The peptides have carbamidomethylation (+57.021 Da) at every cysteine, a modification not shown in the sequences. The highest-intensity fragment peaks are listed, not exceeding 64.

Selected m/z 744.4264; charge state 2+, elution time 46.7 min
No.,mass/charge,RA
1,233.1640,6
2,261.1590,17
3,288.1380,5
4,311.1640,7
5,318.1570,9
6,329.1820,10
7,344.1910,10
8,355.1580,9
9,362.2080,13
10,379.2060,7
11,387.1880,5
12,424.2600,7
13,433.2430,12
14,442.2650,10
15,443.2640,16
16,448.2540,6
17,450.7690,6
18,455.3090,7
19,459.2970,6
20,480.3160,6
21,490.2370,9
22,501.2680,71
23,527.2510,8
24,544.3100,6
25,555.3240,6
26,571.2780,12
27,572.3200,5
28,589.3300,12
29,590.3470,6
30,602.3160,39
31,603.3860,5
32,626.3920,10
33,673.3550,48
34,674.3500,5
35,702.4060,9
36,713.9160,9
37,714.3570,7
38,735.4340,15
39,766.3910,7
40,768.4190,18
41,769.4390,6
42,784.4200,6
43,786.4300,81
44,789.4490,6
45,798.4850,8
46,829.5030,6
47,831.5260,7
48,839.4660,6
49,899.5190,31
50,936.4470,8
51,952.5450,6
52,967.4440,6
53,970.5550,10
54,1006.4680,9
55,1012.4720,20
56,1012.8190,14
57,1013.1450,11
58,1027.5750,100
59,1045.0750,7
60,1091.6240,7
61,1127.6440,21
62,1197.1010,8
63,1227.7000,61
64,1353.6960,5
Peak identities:
501.2680,y4
602.3160,y5 +T
673.3550,y6 +A
786.4300,y7 +L
899.5190,y8 +I
970.5550,y9 +A
1027.5750,y10 +G
1227.7000,y12 +TV
261.1590,b2 +LF
362.2080,b3 +T
589.3300,b6 +VGA
702.4060,b7 +I
387.1880,y3-NH3
768.4190,y7-H2O
952.5450,y9-H2O
555.3240,y11-NH3^2
344.1910,b3-H2O
443.2640,b4-H2O
233.1640,a2
735.4340,parent-H2O^2
329.1820,internal TVGA
355.1580,internal PQE
Interpretation: LFTVGAILATPQEK (confidence 99%)
PTMs: none; Elemental formula: C69H114N16O20; Theoretical neutral mass: 1486.8395 Da; Precursor mass error: -0.9 ppm; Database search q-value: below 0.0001; Protein: Corrinoid adenosyltransferase (BKM63_01070, A0A1J7CW48); Position in protein: 64-77; Precursor neutral mass: 1486.838 Da

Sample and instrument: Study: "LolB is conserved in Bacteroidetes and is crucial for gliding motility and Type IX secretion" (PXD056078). The sample was prepared from Flavobacterium johnsoniae. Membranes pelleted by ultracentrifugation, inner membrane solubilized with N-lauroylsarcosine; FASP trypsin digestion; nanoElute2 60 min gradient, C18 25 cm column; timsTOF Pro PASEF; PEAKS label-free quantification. Digestion of the proteins employed trypsin. Acquired on timsTOF Pro.